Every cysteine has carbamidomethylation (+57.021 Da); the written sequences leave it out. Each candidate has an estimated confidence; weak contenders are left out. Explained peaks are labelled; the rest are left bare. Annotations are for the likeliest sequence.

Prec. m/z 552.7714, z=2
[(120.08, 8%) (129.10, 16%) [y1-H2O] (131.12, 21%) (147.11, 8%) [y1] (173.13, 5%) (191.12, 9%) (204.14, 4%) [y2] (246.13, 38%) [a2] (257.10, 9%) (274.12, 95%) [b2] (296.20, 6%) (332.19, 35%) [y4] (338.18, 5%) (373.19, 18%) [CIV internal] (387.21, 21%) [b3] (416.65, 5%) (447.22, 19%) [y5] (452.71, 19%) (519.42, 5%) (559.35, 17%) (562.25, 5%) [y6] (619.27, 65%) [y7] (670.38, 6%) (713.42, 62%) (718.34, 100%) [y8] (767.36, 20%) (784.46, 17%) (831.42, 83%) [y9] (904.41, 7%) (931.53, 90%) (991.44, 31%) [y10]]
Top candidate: ICIVGDN(deam)GAGK (prob. 0.99)
Modified residues: deamidation on N7; Calculated mass: 1103.5281 Da; Precursor error: +0.1 ppm; Matched intensity: 63%; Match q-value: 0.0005; Measured neutral mass: 1103.528 Da; Stretches of unproven order: G8-A9

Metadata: Organisms in this study: Spodoptera frugiperda and Trichoplusia ni. The sample: strain: High Five; material: cells; extract: tryptic peptides, high pH reversed-phase prefractionated; method: MaxQuant Andromeda peak list, HCD FTMS. Protein cleavage by trypsin. The peak lists were processed by MaxQuant, which moves fragments of known charge to their 1+ m/z.